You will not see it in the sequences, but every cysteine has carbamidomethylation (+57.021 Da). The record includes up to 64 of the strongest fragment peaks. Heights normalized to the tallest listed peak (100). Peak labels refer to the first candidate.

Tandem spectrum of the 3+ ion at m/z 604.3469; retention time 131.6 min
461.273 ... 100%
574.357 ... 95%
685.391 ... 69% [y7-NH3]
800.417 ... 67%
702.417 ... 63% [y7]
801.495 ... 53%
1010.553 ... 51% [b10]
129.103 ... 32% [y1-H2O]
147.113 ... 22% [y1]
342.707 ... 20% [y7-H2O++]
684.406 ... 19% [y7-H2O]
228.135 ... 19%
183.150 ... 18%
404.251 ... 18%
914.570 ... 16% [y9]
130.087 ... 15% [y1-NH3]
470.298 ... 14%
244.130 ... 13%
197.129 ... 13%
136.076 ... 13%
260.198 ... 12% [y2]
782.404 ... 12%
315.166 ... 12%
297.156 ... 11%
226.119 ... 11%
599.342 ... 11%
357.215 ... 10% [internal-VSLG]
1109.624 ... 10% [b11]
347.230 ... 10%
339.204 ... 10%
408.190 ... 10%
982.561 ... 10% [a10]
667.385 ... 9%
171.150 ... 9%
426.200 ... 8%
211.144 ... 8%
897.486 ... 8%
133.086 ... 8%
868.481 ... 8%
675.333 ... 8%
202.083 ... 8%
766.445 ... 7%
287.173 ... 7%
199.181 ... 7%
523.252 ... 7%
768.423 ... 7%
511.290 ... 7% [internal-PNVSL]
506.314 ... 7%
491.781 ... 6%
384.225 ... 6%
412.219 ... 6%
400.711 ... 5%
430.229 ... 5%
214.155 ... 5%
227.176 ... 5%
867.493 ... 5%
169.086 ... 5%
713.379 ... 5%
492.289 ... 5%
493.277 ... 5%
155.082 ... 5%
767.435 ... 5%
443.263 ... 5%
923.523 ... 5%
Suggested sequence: EPNVSLGISIVGGQTVIK
Certainty: 0.90
Chemical formula: C80H139N21O26
Monoisotopic mass: 1810.0200 Da
Mass error: -0.6 ppm

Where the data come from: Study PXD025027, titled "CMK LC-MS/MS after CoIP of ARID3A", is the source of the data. Derived from Homo sapiens. Experimental condition: strain: CMK; health: myeloid leukemia of Down syndrome (cell line); extract: anti-ARID3A pull-down. Proteolysis: trypsin. The instrument was Q Exactive HF, and the fragmentation method was HCD.